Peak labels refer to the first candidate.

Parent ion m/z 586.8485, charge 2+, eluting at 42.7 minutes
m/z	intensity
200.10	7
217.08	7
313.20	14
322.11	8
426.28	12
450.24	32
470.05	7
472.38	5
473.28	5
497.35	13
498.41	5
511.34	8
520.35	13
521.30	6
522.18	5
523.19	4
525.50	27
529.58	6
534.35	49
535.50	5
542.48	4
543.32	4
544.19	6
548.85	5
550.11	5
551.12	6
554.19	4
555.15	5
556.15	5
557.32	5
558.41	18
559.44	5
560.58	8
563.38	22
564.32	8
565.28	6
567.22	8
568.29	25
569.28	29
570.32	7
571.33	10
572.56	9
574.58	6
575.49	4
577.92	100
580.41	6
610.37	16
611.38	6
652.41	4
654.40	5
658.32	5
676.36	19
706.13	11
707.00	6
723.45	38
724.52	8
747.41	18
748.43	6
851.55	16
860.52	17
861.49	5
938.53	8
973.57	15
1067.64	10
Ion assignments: 577.92 parent-H2O^2, 534.35 b10^2, 723.45 b7, 450.24 y4, 563.38 y5, 676.36 y6, 747.41 y7, 860.52 y8, 610.37 b6, 851.55 b8, 973.57 y9, 313.20 b3, 497.35 b5, 426.28 b4, 1067.64 b10, 938.53 b9, 322.11 y3, 724.52 b7 M+1, 564.32 y5 M+1, 200.10 b2, 217.08 y2-H2O, 748.43 y7 M+1, 611.38 b6 M+1, 498.41 b5 M+1, 861.49 y8 M+1, 658.32 y6-H2O
Proposed sequence: AQILALLKSES [0.99]
PTMs: none; Molecular formula: C52H93N13O17; Precursor mass error: +1.0 ppm; Backbone bonds with an ion: 9 of 10; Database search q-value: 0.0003; Precursor neutral mass: 1171.682 Da; Specificity: one end was not made by the enzyme

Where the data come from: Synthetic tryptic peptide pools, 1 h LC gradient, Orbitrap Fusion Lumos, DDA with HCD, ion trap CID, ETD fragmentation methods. Recorded for this sample: run type: standard; material: synthetic tryptic peptide pool. Fragmentation: CID. Low-resolution MS/MS; allow 0.5 m/z on fragment masses. Sample: chemically synthesised peptides.